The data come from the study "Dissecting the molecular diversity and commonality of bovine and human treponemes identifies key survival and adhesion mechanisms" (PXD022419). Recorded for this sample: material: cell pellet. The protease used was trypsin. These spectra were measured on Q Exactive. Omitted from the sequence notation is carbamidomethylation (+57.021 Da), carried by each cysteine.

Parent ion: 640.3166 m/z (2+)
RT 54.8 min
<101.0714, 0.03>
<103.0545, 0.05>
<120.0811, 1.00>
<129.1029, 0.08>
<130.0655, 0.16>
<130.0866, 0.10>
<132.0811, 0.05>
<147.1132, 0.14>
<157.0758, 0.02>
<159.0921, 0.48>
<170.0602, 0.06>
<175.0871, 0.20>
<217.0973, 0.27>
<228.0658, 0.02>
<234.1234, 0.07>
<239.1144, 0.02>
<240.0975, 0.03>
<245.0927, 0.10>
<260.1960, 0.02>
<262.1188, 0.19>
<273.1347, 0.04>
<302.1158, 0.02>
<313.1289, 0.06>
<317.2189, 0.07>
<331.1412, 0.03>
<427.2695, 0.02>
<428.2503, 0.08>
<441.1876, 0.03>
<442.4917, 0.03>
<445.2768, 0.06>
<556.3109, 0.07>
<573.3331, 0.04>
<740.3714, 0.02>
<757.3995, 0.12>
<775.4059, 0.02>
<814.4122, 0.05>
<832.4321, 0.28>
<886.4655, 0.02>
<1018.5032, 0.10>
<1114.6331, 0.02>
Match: FNWGW(+15.99)QQGIK (confidence 90%)
Modifications: oxidation on W5; Calculated monoisotopic mass: 1278.6146 Da; Mass error: +3.2 ppm; Intensity explained: 69%; Protein match: ABC transporter substrate-binding protein PnrA-like domain-containing protein (HMPREF9195_00118, A0AA87THL6); Neutral mass: 1278.619 Da; Order taken from the database: F1-N2
Annotated peaks: {"120.0811": "imm F", "159.0921": "imm W", "832.4321": "y7", "262.1188": "b2", "147.1132": "y1", "130.0866": "y1-NH3", "245.0927": "b2-NH3", "1018.5032": "y8", "129.1029": "y1-H2O", "428.2503": "y4-NH3", "556.3109": "y5-NH3", "234.1234": "a2", "317.2189": "y3", "445.2768": "y4", "573.3331": "y5", "331.1412": "W(+15.99)Q internal", "101.0714": "imm Q", "775.4059": "y6", "260.1960": "y2", "427.2695": "y4-H2O"}